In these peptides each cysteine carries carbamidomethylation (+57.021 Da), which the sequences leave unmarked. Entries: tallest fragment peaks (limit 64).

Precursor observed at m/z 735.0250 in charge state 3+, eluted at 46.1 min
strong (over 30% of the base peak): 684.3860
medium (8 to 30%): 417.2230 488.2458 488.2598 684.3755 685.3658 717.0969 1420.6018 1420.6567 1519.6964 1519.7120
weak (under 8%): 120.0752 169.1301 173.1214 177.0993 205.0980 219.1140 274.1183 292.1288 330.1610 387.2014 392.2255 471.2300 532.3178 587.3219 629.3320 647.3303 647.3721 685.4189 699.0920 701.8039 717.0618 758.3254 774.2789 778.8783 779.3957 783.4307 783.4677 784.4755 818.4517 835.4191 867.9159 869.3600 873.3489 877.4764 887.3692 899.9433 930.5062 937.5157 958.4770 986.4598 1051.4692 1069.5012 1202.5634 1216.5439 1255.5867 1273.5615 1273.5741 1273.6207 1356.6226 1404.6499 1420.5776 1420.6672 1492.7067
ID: GFSLELSDHSEAM(+15.99)VPVAGQGR
Estimated confidence: 99%
Theoretical neutral mass: 2202.0375 Da; Mass error: +7.1 ppm; Explained intensity: 33%; Cleavages seen: 10 of 20; Observed mass: 2202.053 Da; Residues the ladder does not order: G1-F2, L4-L6, S7-H9, S10-A12, G18-R21
Annotation: 177.0993 (a2); 205.0980 (b2); 274.1183 (b3-H2O); 292.1288 (b3); 387.2014 (b4-H2O); 392.2255 (y8(2+)); 417.2230 (y4); 471.2300 (y5-NH3); 488.2598 (y5); 587.3219 (y6); 629.3320 (b6-H2O); 647.3303 (b6); 684.3755 (y7); 701.8039 (b13-H2O(2+)); 937.5157 (y10-CH4SO); 986.4598 (b9); 1273.5741 (b12); 1420.6018 (b13); 1492.7067 (y15-CH4SO); 1519.6964 (b14)

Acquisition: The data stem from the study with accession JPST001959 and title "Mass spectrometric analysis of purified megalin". Taxonomy: Rattus rattus. Megalin was purified from rat tissue and analysed by mass spectrometry to identify co-purified proteins that may be endogenous ligands. The study consists of a single run of the purified megalin preparation. Sample details: extract: purified megalin with co-purified proteins. Proteins were proteolysed with trypsin. Run on TripleTOF 5600.